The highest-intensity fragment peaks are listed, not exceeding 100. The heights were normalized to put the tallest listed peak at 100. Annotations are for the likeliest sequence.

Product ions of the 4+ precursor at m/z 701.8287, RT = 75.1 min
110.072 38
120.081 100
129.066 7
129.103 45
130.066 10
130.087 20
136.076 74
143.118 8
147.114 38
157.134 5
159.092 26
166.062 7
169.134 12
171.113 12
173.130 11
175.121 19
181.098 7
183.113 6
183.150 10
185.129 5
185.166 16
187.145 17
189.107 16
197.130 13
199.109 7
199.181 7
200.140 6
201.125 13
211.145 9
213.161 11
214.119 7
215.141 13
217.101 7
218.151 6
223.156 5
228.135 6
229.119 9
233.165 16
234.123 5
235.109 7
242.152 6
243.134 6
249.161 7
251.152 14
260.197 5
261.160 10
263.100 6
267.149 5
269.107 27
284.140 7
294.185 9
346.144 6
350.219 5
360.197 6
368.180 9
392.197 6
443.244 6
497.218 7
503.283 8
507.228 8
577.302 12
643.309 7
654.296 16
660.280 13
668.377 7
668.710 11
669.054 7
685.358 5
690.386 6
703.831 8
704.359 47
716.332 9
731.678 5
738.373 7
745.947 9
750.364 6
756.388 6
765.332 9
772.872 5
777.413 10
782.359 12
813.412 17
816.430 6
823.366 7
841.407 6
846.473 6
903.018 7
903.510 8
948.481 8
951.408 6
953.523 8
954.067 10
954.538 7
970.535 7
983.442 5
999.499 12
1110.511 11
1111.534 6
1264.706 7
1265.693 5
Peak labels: Imm-H at 110.072, Imm-F at 120.081, y1-H2O at 129.103, y1-NH3 at 130.087, Imm-Y at 136.076, y1 at 147.114, b2 at 269.107, internal LVH at 350.219, b3 at 368.180, y3 at 392.197, b4 at 497.218, y4 at 507.228, y5 at 654.296, b5 at 660.280, b11^2 at 716.332, y6-NH3 at 765.332, b12^2 at 772.872, y6 at 782.359, b7 at 951.408
First choice: MHVEYYQMLVHLFETTQFDNMK (prob. 99%)
Modified residues: none; Molecular formula: C127H186N30O36S3; Error: +1.7 ppm; Measured neutral mass: 2803.286 Da

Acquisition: Digest: trypsin. Fragmentation by HCD.